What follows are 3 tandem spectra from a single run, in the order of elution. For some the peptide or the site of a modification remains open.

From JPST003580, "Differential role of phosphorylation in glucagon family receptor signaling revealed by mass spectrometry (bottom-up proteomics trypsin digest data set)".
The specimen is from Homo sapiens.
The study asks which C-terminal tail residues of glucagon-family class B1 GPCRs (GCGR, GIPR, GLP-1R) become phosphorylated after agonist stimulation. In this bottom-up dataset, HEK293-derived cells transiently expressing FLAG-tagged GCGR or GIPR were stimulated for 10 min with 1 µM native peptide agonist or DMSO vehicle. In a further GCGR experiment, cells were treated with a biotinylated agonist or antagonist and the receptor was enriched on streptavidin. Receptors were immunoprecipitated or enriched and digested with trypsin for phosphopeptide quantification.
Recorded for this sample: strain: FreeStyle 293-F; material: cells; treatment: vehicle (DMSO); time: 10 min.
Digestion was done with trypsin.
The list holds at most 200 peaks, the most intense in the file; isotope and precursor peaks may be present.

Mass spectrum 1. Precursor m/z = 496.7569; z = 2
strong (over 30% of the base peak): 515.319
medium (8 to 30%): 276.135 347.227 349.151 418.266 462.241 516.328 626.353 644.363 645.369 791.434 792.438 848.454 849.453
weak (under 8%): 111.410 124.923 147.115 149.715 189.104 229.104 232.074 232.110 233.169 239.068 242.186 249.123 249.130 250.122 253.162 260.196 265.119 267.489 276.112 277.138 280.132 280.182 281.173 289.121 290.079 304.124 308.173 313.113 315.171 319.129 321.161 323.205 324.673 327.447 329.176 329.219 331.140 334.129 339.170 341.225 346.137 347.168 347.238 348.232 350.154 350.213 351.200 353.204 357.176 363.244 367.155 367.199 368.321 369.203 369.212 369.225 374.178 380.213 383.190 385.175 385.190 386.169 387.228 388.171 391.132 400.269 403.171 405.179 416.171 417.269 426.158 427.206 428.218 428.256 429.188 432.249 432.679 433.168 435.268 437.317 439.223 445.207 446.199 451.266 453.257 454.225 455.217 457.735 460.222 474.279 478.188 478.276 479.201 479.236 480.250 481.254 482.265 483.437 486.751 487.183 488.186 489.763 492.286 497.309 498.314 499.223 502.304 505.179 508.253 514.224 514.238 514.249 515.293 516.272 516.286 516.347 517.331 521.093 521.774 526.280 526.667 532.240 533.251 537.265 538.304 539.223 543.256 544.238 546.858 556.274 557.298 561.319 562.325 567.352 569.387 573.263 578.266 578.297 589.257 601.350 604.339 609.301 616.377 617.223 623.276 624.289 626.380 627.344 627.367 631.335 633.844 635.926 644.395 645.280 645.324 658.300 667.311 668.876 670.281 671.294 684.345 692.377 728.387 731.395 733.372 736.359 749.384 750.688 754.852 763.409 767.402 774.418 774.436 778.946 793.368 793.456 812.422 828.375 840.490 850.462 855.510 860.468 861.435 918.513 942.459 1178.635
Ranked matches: no peptide assigned

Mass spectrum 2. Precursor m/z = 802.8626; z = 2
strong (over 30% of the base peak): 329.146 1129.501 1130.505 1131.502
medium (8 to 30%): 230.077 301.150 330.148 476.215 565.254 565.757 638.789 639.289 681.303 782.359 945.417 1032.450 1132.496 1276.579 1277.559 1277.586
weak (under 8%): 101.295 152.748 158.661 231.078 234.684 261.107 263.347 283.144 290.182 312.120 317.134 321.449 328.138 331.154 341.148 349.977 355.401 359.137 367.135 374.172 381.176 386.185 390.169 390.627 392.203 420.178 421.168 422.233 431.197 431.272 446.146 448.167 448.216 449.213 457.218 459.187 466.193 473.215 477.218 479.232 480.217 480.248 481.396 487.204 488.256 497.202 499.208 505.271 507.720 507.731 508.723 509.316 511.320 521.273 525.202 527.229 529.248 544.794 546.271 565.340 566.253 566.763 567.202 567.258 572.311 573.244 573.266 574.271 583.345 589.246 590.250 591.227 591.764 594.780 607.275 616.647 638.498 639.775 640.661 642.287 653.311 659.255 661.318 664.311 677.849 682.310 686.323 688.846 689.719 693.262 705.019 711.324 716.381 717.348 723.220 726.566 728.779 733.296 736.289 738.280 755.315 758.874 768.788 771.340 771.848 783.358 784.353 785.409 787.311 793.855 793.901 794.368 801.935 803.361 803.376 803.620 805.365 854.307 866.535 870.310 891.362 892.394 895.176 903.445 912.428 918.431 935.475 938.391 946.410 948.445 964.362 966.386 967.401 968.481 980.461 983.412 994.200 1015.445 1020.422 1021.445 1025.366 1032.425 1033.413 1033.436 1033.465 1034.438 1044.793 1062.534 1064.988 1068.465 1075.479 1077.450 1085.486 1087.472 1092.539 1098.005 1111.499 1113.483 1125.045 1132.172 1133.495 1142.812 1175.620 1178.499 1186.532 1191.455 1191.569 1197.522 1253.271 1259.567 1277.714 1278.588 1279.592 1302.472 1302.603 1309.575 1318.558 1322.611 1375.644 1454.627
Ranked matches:
1. [+57.0215]-GDVFPSYTC[+57.0215]TC[+57.0215]LK (fair)
Fragment assignments: y9 1129.501, b3 329.146, y9 isotope 1130.505, y9 2nd isotope 1131.502, y10 1276.579, y10++ 638.789, y10++ isotope 639.289, b3 isotope 330.148, y9++ 565.254, y9++ isotope 565.757, b2 230.077, a3 301.150, y10 isotope 1277.586, y8 1032.450, y5 681.303, y7 945.417, b4 476.215, y6 782.359, y6 isotope 783.358, y4 521.273, b2 isotope 231.078, b4 isotope 477.218, y9++ 2nd isotope 566.253, y11 1375.644, y5 isotope 682.310, y8-H2O++ 507.720, p-H2O++ 793.855, y10 2nd isotope 1278.588, b3 2nd isotope 331.154, y9-H2O 1111.499, y7++ 473.215, b6-H2O 642.287, y10 3rd isotope 1279.592, b5 573.266

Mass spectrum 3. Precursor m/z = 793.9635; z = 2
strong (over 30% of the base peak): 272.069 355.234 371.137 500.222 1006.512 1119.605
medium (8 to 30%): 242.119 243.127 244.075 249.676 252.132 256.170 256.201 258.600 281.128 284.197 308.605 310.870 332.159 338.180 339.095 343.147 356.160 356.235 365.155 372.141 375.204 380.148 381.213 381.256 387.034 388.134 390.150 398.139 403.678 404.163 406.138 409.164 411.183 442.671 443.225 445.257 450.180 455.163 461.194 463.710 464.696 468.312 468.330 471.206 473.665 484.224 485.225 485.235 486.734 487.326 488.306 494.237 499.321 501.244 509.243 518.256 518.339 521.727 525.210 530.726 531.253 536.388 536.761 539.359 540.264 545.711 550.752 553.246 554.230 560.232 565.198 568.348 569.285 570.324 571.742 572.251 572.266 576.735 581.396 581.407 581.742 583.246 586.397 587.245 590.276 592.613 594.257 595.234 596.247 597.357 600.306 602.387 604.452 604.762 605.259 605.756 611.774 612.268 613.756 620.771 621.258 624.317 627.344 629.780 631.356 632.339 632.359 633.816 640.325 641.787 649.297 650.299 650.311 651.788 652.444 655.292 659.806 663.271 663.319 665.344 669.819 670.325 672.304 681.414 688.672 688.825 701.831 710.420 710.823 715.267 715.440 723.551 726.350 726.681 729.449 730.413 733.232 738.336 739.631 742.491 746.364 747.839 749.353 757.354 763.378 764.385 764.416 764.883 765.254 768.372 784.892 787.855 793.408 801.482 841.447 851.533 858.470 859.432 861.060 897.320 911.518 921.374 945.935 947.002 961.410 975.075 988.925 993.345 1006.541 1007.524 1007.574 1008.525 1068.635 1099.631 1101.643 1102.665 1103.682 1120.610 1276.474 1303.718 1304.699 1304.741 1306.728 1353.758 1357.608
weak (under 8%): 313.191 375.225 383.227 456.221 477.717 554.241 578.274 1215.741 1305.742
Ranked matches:
1. [+57.0215]-LLALLFEVLQQDK (fair)
Fragment assignments: b3 355.234, y8 1006.512, y9 1119.605, b3 isotope 356.235, y7-H2O 841.447, y4 518.256, b5 581.407, y9 isotope 1120.610, b2 284.197, b4 468.312, a2 256.201, y11 1303.718, y6 730.413, y8 2nd isotope 1008.525, y8 isotope 1007.524